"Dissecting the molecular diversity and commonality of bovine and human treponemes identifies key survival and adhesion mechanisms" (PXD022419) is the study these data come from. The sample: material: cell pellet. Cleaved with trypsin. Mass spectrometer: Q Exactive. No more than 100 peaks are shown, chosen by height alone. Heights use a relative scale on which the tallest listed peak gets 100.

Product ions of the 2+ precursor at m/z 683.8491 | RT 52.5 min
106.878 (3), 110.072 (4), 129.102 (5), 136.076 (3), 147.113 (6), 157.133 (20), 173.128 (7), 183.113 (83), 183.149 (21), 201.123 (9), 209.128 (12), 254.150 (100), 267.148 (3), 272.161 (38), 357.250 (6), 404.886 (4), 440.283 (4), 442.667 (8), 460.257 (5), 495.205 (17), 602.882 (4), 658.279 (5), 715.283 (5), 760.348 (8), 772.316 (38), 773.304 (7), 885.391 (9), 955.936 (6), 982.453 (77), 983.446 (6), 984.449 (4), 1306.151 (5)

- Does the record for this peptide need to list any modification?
  Yes, as follows: carbamidomethylation on C10.

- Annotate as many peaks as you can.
  y1 +K at 147.113; y4 +C[Carbamidomethyl]GM at 495.205; y5 +Y at 658.279; y6 +G at 715.283; y7 +G at 772.316; y8 +L at 885.391; y9 +P at 982.453; b2 +LS at 201.123; b3 +A at 272.161; y1-H2O at 129.102; b2-H2O at 183.113; b3-H2O at 254.150; a2 at 173.128; immonium Y at 136.076

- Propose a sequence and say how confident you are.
  LSAIPLGGYC[Carbamidomethyl]GMK
Estimated confidence: 90%
Other candidates: ISAIPLGGYC[Carbamidomethyl]GMK (confidence 10%)

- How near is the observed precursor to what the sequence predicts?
  From the calculated m/z, 683.8465, an error of +3.8 ppm follows.

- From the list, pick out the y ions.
  y1, y4, y5, y6, y7, y8 and y9.